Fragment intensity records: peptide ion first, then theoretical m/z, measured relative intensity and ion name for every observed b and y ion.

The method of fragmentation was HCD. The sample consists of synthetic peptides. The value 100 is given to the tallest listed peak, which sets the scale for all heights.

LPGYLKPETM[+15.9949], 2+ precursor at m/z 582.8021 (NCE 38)
166.053 64 y1
211.144 15 b2
267.101 43 y2
268.166 9 b3
396.144 3 y3
431.229 29 b4
493.196 100 y4
526.260 22 y9^2+
544.313 2 b5
621.291 28 y5
672.408 2 b6
734.375 15 y6
897.439 9 y7
954.460 25 y8
999.551 1 b9
1051.513 3 y9

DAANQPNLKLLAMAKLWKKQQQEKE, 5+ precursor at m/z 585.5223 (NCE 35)
148.060 25 y1
187.071 100 b2
258.108 14 b3
276.155 17 y2
372.151 3 b4
405.198 4 y3
448.914 2 y10^3+
459.238 3 y7^2+
491.612 3 y11^3+
500.210 2 b5
523.285 3 y8^2+
527.292 1 b15^3+
533.257 3 y4
558.971 4 y13^3+
582.650 5 y14^3+
616.325 8 y9^2+
620.345 4 y15^3+
658.040 3 y16^3+
661.315 3 y5
672.867 10 y10^2+
700.738 3 y17^3+
736.915 6 y11^2+
738.433 2 y18^3+
772.433 6 y12^2+
776.447 4 y19^3+
789.374 3 y6
797.782 2 b21^3+
808.798 28 y20^3+
837.953 7 y13^2+
840.469 2 b22^3+
873.472 12 y14^2+
917.469 4 y7
930.014 8 y15^2+
986.556 9 y16^2+
1045.564 2 y8
1050.604 4 y17^2+
1107.146 2 y18^2+

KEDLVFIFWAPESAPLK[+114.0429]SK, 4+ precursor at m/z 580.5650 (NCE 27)
147.113 2 y1
234.145 6 y2
343.713 52 y5^2+
357.533 1 y9^3+
366.700 3 b6^2+
373.172 2 b3
379.232 3 y6^2+
423.242 5 b7^2+
476.283 12 y3
486.256 9 b4
487.269 3 y8^2+
492.261 1 y12^3+
496.776 1 b8^2+
535.796 100 y9^2+
571.314 34 y10^2+
585.324 34 b5
589.367 8 y4
589.816 3 b9^2+
625.334 2 b10^2+
664.354 12 y11^2+
686.420 65 y5
732.393 66 b6
737.888 15 y12^2+
738.382 11 b12^2+
757.457 7 y6
794.430 3 y13^2+
844.489 16 y7
845.477 54 b7
867.964 1 y14^2+
973.531 6 y8
992.545 18 b8
1070.584 33 y9
1141.621 10 y10
1178.625 1 b9
1249.662 9 b10